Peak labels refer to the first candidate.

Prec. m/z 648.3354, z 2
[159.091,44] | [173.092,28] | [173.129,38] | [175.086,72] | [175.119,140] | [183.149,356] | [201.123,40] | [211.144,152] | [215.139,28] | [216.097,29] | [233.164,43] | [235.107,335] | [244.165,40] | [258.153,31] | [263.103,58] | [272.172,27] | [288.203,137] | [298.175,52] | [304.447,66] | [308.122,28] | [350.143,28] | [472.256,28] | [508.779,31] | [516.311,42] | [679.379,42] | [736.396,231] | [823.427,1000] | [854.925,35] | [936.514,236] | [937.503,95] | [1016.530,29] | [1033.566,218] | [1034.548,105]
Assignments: 823.427 y7; 183.149 internal PL-28; 235.107 a2; 936.514 y8; 736.396 y6; 1033.566 y9; 211.144 internal PL; 175.119 y1; 288.203 y2; 263.103 b2; 298.175 internal PLS; 516.311 y4; 679.379 y5; 201.123 internal LS; 173.129 internal LS-28; 508.779 y9-17^2; 1016.530 y9-17; 308.122 internal SGY
Assignment: DFPLSGYVELR
Match probability: 99%
Modifications: none | Explained intensity: 82% | Bond coverage: 8 of 10 | From protein: NADH dehydrogenase [ubiquinone] iron-sulfur protein 3, mitochondrial (NDUFS3, O75489) | Protein's organism: Homo sapiens | Order taken from the database: D1-F2, V8-E9

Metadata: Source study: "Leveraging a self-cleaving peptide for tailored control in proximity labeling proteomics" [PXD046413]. Taxon: Homo sapiens. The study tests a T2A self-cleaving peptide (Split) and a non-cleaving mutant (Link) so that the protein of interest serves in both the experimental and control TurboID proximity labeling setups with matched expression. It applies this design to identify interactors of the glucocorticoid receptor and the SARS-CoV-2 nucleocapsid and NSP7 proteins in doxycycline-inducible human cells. The digestion used trypsin. Acquisition was done on Q Exactive HF. Processing: isotope clusters collapsed and converted to charge 1; other peaks left as measured.